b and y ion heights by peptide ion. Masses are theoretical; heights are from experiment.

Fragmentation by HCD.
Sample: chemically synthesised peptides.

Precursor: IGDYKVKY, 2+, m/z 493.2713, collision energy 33
171.113 (20) <b2>
182.081 (30) <y1>
286.140 (21) <b3>
310.176 (28) <y2>
350.705 (13) <y5²⁺>
402.734 (3) <b7²⁺>
408.219 (8) <y6²⁺>
409.245 (15) <y3>
436.729 (34) <y7²⁺>
449.203 (5) <b4>
537.340 (18) <y4>
577.298 (6) <b5>
676.366 (18) <b6>
700.403 (29) <y5>
804.461 (3) <b7>
815.430 (20) <y6>
872.451 (100) <y7>

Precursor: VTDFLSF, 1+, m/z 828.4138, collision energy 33
201.123 (12) <b2>
253.118 (6) <y2>
316.150 (100) <b3>
463.219 (21) <b4>
576.303 (5) <b5>

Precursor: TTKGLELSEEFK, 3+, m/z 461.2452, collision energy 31
147.113 (16) <y1>
203.103 (5) <b2>
294.181 (44) <y2>
315.676 (6) <b6²⁺>
320.153 (5) <y5²⁺>
331.198 (2) <b3>
376.695 (3) <y6²⁺>
388.219 (4) <b4>
423.224 (15) <y3>
501.303 (13) <b5>
552.266 (23) <y4>
590.316 (8) <y10²⁺>
630.346 (41) <b6>
639.298 (100) <y5>
640.840 (5) <y11²⁺>
743.430 (4) <b7>
752.383 (27) <y6>
881.425 (4) <y7>
994.509 (1) <y8>
1051.531 (8) <y9>

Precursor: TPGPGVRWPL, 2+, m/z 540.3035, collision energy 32
132.102 (3) <y1>
199.108 (16) <b2>
229.155 (18) <y2>
256.129 (7) <b3>
333.190 (2) <b7²⁺>
412.742 (53) <y7²⁺>
415.234 (3) <y3>
426.230 (1) <b8²⁺>
441.253 (12) <y8²⁺>
474.756 (4) <b9²⁺>
489.780 (57) <y9²⁺>
571.335 (10) <y4>
665.373 (4) <b7>
670.404 (6) <y5>
727.425 (29) <y6>
824.478 (45) <y7>
851.452 (4) <b8>
881.499 (100) <y8>
948.505 (2) <b9>
978.552 (7) <y9>

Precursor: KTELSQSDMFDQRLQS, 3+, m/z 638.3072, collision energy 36
106.050 (52) <y1>
230.150 (21) <b2>
234.108 (18) <y2>
344.187 (9) <b6²⁺>
347.193 (3) <y3>
359.193 (18) <b3>
447.227 (3) <y7²⁺>
472.277 (48) <b4>
503.294 (24) <y4>
559.309 (24) <b5>
631.352 (88) <y5>
687.367 (24) <b6>
746.379 (100) <y6>
774.399 (9) <b7>
783.865 (27) <b13²⁺>
840.406 (12) <b14²⁺>
889.426 (88) <b8>
893.448 (64) <y7>
904.436 (6) <b15²⁺>
1020.467 (21) <b9>
1024.488 (12) <y8>

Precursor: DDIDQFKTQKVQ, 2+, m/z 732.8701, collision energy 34
147.076 (100) <y1>
231.061 (55) <b2>
246.145 (44) <y2>
344.145 (39) <b3>
366.224 (2) <y6²⁺>
374.240 (26) <y3>
439.758 (2) <y7²⁺>
459.172 (34) <b4>
502.298 (9) <y4>
503.788 (5) <y8²⁺>
561.301 (9) <y9²⁺>
587.231 (16) <b5>
603.346 (18) <y5>
617.843 (8) <y10²⁺>
659.836 (19) <b11²⁺>
675.357 (3) <y11²⁺>
731.441 (23) <y6>
734.299 (15) <b6>
862.394 (2) <b7>
878.509 (18) <y7>
963.442 (13) <b8>
1006.568 (5) <y8>
1091.500 (13) <b9>
1121.595 (13) <y9>
1219.595 (7) <b10>
1318.664 (5) <b11>

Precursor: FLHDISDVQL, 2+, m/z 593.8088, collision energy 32
132.102 (16) <y1>
260.160 (10) <y2>
261.160 (2) <b2>
357.184 (1) <b6²⁺>
398.219 (19) <b3>
414.698 (17) <b7²⁺>
464.232 (2) <b8²⁺>
513.246 (32) <b4>
626.330 (30) <b5>
713.362 (10) <b6>
828.389 (100) <b7>
927.457 (29) <b8>
1055.516 (5) <b9>

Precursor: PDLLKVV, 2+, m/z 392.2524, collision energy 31
118.086 (20) <y1>
213.087 (100) <b2>
217.155 (25) <y2>
326.171 (96) <b3>
333.713 (14) <b6²⁺>
345.250 (57) <y3>
439.255 (20) <b4>
458.334 (15) <y4>
571.418 (16) <y5>
666.419 (7) <b6>
686.445 (38) <y6>

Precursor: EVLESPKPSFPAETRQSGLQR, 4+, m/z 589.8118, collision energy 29
175.119 (3) <y1>
229.118 (11) <b2>
342.202 (2) <b3>
414.890 (53) <y11³⁺>
463.913 (2) <y12³⁺>
471.245 (1) <b4>
473.265 (14) <y8²⁺>
525.274 (5) <y14³⁺>
537.786 (12) <y9²⁺>
557.793 (1) <b10²⁺>
567.973 (7) <y15³⁺>
573.305 (22) <y10²⁺>
600.323 (12) <y16³⁺>
621.831 (100) <y11²⁺>
629.334 (53) <y17³⁺>
672.348 (33) <y18³⁺>
688.374 (1) <y6>
695.365 (5) <y12²⁺>
710.043 (62) <y19³⁺>
738.881 (7) <y13²⁺>
743.066 (3) <y20³⁺>
787.408 (60) <y14²⁺>
851.455 (2) <y15²⁺>
899.982 (4) <y16²⁺>
943.498 (1) <y17²⁺>
967.509 (1) <b9>

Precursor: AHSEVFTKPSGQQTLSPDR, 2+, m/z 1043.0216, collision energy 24
175.119 (25) <y1>
524.246 (25) <b5>
671.315 (25) <b6>
772.362 (25) <b7>
900.457 (50) <b8>
1185.586 (100) <y11>